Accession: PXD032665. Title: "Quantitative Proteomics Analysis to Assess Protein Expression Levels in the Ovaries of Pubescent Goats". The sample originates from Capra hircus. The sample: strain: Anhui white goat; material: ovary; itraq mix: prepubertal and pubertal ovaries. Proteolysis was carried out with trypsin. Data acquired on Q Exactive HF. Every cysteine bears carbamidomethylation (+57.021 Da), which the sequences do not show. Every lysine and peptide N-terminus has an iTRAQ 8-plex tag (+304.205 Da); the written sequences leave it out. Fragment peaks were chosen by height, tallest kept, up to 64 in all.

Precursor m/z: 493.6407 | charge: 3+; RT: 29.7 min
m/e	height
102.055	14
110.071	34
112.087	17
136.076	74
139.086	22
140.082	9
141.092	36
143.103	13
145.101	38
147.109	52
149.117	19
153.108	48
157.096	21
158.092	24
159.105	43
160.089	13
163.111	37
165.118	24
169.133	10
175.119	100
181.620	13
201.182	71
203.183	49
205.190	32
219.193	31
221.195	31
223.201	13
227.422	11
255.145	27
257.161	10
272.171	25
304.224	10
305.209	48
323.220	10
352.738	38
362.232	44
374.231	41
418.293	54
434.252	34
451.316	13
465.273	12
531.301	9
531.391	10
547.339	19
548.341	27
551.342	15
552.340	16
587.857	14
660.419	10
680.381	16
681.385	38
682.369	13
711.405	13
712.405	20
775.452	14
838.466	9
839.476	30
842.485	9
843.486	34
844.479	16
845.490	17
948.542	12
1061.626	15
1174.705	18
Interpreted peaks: y1 +R 175.119, y2 +P 272.171, y3²⁺ +K 352.738, y5 +ED 948.542, y6 +I 1061.626, b1 +L 418.293, b2 +I 531.391, b3 +E 660.419, b4 +D 775.452, y1-NH3 158.092, y2-NH3 255.145, imm E 102.055, imm R-NH3 112.087
Likeliest peptide: LIEDKPR (prob. 99%)
Formula: C52[13C]14H115N17[15N]2O18 | Monoisotopic mass: 1477.9078 Da | Matched intensity: 22% | Bonds covered: 6 of 6 | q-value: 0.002 | Stretches of unproven order: none